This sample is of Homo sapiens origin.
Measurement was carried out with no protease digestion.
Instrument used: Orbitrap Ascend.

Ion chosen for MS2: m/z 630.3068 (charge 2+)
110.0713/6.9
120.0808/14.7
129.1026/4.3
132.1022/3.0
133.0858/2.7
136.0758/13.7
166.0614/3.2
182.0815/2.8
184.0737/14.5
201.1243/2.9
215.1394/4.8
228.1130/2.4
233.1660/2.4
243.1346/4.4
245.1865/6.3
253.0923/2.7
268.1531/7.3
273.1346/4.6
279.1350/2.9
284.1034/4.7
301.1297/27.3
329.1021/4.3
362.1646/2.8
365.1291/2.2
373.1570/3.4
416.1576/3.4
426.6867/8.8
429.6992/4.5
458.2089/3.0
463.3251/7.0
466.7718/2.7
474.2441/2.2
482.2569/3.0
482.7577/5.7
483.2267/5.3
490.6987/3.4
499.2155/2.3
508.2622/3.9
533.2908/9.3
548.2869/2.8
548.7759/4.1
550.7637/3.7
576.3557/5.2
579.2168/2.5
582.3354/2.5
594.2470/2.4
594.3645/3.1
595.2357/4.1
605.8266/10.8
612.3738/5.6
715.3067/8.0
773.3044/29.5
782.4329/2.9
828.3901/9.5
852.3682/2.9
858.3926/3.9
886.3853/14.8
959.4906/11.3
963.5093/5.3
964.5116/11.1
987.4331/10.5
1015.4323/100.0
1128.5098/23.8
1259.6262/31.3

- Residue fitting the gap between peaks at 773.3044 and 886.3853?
  The separation is 113.0809, consistent with leucine or isoleucine (L/I) at residue mass 113.0841.

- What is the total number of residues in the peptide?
  10 residues long.

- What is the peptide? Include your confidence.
  YHDYGHLELI
Chance of being right: 99%

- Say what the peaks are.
  110.07 -> immonium H, 132.10 -> y1, 136.08 -> immonium Y, 215.14 -> internal LE-CO, 243.13 -> internal LE, 245.19 -> y2, 253.09 -> internal HD, 273.13 -> a2, 301.13 -> b2, 416.16 -> b3, 499.22 -> b8-H2O(2+), 548.78 -> y9(2+), 579.22 -> b4, 773.30 -> b6, 858.39 -> a7, 886.39 -> b7, 959.49 -> y8, 987.43 -> a8, 1015.43 -> b8, 1128.51 -> b9

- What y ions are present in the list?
  y1, y2, y8 and y9.

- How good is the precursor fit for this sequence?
  The calculated m/z is 630.3064, so the error is +0.6 ppm.

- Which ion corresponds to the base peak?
  The ion observed at m/z 1015.4323 is b8. It represents the first 8 residues (YHDYGHLE), charge 1+.

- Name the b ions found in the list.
  b2, b3, b4, b6, b7, b8 and b9.